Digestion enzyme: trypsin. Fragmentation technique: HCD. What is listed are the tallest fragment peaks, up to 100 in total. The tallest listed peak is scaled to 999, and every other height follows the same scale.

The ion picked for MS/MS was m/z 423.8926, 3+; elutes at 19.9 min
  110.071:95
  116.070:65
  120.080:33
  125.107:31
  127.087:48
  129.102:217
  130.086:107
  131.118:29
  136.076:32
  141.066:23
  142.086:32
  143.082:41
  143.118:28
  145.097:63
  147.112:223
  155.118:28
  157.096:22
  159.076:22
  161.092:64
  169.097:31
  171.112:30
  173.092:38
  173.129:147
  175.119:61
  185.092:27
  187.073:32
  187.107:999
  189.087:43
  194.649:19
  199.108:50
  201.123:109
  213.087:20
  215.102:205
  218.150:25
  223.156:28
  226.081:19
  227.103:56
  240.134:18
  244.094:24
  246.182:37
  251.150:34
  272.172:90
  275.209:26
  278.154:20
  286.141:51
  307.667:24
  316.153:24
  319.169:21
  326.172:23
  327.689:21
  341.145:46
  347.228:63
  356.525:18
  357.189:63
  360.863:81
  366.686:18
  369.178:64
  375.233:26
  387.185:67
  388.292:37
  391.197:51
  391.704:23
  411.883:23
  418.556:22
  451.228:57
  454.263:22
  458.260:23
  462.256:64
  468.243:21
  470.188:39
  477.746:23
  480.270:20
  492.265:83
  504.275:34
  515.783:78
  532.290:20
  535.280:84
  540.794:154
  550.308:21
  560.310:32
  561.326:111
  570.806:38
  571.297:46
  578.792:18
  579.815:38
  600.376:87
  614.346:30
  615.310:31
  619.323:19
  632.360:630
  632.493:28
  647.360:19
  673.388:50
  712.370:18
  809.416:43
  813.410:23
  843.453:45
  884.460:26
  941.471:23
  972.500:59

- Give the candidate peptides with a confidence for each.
  1. LSPENEPDLKK	0.99

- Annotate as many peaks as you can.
  y1 = 147.112, y2 = 275.209, y3 = 388.292, y3++ = 194.649, y5 = 600.376, y7 = 843.453, y8 = 972.500, y9++ = 535.280, y9+++ = 357.189, y10++ = 578.792, b2 = 201.123, y1-H2O = 129.102, y1-NH3 = 130.086, y8-H2O++ = 477.746, a2 = 173.129